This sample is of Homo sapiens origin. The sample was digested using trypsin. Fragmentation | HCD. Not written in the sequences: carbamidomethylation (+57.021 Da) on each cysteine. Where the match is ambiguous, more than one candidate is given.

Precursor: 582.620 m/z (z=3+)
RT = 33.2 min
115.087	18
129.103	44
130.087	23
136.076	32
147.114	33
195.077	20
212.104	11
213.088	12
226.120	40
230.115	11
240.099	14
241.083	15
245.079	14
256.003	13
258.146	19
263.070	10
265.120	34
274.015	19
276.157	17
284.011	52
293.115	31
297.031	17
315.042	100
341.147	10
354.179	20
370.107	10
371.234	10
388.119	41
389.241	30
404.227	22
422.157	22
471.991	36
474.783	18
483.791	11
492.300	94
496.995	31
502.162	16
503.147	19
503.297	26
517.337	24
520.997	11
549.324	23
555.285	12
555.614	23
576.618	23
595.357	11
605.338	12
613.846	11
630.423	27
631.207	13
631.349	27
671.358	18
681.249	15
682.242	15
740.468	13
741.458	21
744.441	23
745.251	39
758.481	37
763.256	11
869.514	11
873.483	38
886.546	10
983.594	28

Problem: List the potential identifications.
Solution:
1. QEM(+15.99)DENPQQLKLEK: 0.99

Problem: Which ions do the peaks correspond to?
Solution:
m/z 147.114: y1
m/z 276.157: y2
m/z 389.241: y3
m/z 517.337: y4
m/z 630.423: y5
m/z 758.481: y6
m/z 886.546: y7
m/z 983.594: y8
m/z 492.300: y8++
m/z 549.324: y9++
m/z 613.846: y10++
m/z 671.358: y11++
m/z 763.256: b6
m/z 129.103: y1-H2O
m/z 130.087: y1-NH3
m/z 258.146: y2-H2O
m/z 371.234: y3-H2O
m/z 740.468: y6-H2O
m/z 741.458: y6-NH3
m/z 869.514: y7-NH3
m/z 483.791: y8-NH3++
m/z 240.099: b2-H2O
m/z 241.083: b2-NH3
m/z 341.147: b3-CH4SO
m/z 388.119: b3-NH3
m/z 502.162: b4-H2O
m/z 503.147: b4-NH3
m/z 631.207: b5-H2O
m/z 745.251: b6-H2O
m/z 230.115: a2
m/z 576.618: prec-H2O+++
m/z 212.104: int(NP)
m/z 226.120: int(PQ)
m/z 245.079: int(DE)
m/z 263.070: int(M(+15.99)D)
m/z 354.179: int(PQQ)
m/z 595.357: int(PQQLK)

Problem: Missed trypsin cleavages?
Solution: Uncut after K11; total 1.

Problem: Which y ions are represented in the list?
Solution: y1, y2, y3, y4, y5, y6, y7, y8, y9, y10 and y11.

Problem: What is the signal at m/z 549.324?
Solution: The peak at m/z 549.324 comes from y9++, that is, the last 9 residues (NPQQLKLEK), charge 2+.

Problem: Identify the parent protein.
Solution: B-cell antigen receptor complex-associated protein beta chain (CD79B, P40259), residues 80 to 93.